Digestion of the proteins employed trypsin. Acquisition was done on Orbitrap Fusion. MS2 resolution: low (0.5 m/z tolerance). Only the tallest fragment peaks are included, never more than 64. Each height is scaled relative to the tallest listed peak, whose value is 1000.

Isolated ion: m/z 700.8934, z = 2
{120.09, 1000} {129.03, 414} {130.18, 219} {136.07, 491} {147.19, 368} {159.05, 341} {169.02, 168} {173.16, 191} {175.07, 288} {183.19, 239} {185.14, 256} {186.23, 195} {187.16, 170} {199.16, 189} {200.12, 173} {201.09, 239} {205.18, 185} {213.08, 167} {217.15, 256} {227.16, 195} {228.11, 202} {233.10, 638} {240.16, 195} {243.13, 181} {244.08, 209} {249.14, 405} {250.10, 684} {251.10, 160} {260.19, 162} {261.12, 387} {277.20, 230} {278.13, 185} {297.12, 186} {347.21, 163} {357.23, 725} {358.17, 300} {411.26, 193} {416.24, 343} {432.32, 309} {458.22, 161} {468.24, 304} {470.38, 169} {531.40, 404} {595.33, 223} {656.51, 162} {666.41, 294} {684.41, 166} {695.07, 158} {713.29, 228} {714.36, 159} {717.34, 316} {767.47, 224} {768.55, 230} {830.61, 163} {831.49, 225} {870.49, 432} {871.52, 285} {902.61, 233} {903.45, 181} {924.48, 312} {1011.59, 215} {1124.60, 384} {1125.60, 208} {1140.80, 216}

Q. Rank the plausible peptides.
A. LFEANIENIPLK
How sure: 0.99

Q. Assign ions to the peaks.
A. {"120.09": "imm. F", "129.03": "y(1)-H2O", "147.19": "y(1)", "233.10": "a(2)", "243.13": "b(2)-H2O or y(2)-NH3", "260.19": "y(2)", "261.12": "b(2)", "357.23": "y(3)", "470.38": "y(4)", "713.29": "y(6)", "1011.59": "y(9)", "1140.80": "y(10)"}

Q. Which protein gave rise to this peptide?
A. Ribonuclease E (rne, P57429), residues 629 to 640.

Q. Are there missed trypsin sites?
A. No site was missed.